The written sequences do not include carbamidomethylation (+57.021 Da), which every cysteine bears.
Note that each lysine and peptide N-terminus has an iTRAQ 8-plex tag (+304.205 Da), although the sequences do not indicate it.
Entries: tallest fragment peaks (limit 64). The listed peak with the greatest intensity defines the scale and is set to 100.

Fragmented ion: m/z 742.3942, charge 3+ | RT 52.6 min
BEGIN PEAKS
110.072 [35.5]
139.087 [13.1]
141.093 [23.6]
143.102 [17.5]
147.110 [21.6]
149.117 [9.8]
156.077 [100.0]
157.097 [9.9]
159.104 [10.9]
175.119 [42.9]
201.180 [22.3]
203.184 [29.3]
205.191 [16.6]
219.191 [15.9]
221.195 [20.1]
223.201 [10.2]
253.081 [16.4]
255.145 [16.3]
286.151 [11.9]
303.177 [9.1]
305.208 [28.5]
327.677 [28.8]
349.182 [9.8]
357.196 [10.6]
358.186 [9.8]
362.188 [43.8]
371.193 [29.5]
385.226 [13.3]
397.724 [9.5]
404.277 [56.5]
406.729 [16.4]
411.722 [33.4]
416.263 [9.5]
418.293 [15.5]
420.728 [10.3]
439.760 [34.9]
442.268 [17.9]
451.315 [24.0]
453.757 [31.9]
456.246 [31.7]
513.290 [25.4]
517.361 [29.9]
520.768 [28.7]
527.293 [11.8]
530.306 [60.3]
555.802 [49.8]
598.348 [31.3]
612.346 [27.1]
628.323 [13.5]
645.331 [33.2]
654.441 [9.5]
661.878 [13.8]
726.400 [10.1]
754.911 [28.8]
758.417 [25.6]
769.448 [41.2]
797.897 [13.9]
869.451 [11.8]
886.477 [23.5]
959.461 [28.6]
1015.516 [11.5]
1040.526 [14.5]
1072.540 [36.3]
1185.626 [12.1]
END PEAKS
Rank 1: VIHDHFGIVEGLM(+15.99)TTVH, probability 99%
PTMs: oxidation on M13; Monoisotopic mass: 2224.1617 Da; Matched intensity: 31%; Bond coverage: 12 of 16; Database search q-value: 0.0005; Termini: one end was not made by the enzyme
Peak labels: [(110.07, "imm(H)"), (156.08, "y1"), (255.15, "y2"), (385.23, "b4++"), (404.28, "b1"), (453.76, "b5++"), (517.36, "b2"), (527.29, "b6++"), (555.80, "b7++"), (612.35, "b8++"), (661.88, "b9++"), (726.40, "b10++"), (754.91, "b11++"), (769.45, "b4")]

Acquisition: Taxon: Sus scrofa domesticus. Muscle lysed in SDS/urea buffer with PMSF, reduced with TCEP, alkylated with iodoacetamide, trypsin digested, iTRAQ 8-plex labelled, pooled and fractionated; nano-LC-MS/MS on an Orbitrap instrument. Conditions of this sample: run type: fraction series; strain: Duroc x Landrace x Large White crossbred; material: longissimus dorsi skeletal muscle; multiplexed diets: control (1.31% lysine), lysine deficiency (0.83% lysine), lysine rescue, pooled reference; fraction: 10. The protease used was trypsin. Instrument: Orbitrap Fusion, HCD.